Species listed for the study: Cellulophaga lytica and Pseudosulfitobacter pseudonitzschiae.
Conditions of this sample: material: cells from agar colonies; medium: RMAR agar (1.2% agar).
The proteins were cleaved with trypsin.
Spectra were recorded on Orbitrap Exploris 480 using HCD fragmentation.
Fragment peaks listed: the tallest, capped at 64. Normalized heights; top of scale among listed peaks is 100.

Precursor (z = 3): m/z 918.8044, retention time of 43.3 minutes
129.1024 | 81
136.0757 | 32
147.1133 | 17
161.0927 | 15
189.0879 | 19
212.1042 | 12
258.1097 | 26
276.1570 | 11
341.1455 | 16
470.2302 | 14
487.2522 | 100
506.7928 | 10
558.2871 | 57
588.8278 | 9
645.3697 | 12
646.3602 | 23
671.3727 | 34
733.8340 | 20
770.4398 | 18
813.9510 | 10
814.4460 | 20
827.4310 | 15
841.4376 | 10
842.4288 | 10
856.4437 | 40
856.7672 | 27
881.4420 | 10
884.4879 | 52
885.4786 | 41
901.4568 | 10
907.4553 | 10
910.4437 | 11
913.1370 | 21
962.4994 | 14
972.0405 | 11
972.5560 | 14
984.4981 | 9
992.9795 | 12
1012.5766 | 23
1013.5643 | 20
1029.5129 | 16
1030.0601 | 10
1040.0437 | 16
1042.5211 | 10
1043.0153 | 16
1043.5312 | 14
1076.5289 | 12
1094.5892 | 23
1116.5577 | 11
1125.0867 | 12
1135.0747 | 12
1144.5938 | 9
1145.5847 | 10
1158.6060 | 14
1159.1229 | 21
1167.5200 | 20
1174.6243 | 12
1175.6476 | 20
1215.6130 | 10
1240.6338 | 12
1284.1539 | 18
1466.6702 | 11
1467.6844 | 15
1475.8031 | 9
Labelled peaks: 129.1024 -> y1-H2O, 136.0757 -> imm. Y, 147.1133 -> y1, 161.0927 -> a2, 189.0879 -> b2, 212.1042 -> int PN, 258.1097 -> b3-H2O, 276.1570 -> y2, 341.1455 -> int PNE, 470.2302 -> y4-NH3, 487.2522 -> y4, 506.7928 -> y9++, 558.2871 -> y5, 671.3727 -> y6, 733.8340 -> b13++, 770.4398 -> y7, 884.4879 -> y8, 913.1370 -> parent-NH3+++, 972.0405 -> y17++, 992.9795 -> b17++, 1012.5766 -> y9, 1042.5211 -> b18++, 1043.0153 -> b18++ isotope, 1158.6060 -> y20++, 1167.5200 -> b10, 1175.6476 -> y10, 1466.6702 -> b13, 1467.6844 -> b13 isotope
Sequence: TSSYEEDKNLLADLYKNVIAPNEK
ID confidence: 99%
Not ruled out: none
Modifications: none | Error: +5.6 ppm | Bond coverage: 14 of 23 | Protein match: NusB antitermination factor (Celly_0129, F0RG04) | Protein positions: 138-161 | Observed mass: 2753.391 Da